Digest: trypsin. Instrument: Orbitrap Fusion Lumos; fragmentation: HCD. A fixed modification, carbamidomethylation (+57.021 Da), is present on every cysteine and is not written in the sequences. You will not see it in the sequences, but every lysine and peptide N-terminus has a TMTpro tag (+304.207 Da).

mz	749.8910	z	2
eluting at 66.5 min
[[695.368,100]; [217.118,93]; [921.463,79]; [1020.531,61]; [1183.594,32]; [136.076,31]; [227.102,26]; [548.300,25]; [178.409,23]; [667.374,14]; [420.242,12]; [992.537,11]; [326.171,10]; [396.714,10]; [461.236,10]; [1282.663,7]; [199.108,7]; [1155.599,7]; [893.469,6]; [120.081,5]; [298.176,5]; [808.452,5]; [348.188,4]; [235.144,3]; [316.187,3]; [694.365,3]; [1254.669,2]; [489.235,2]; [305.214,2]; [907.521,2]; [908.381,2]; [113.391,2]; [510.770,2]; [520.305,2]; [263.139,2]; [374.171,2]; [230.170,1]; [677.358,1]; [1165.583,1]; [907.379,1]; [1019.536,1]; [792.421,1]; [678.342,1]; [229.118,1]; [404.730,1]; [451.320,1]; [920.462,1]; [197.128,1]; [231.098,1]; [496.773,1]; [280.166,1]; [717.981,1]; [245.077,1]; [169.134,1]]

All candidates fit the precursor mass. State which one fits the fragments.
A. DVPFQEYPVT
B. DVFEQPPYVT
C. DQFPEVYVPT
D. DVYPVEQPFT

It's C: DQFPEVYVPT. Matching the b and y ions to the spectrum gives 4 for A, 2 for B, 10 for C and 1 for D.

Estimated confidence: almost certain, 99%
Assignments: 217.118 = y2 +PT, 316.187 = y3 +V, 420.242 = b1 +D, 548.300 = b2 +Q, 695.368 = b3 +F, 792.421 = b4 +P, 921.463 = b5 +E, 1020.531 = b6 +V, 1183.594 = b7 +Y, 1282.663 = b8 +V, 199.108 = y2-H2O, 298.176 = y3-H2O, 461.236 = y4-H2O, 677.358 = b3-H2O, 678.342 = b3-NH3, 1165.583 = b7-H2O, 520.305 = a2, 667.374 = a3, 893.469 = a5, 992.537 = a6, 1155.599 = a7, 1254.669 = a8, 169.134 = internal VP-CO, 197.128 = internal VP, 227.102 = internal PE, 229.118 = internal EV, 235.144 = internal VY-CO, 263.139 = internal VY, 326.171 = internal PEV, 374.171 = internal FPE, 489.235 = internal PEVY, 120.081 = imm F, 136.076 = imm Y, 305.214 = tag ion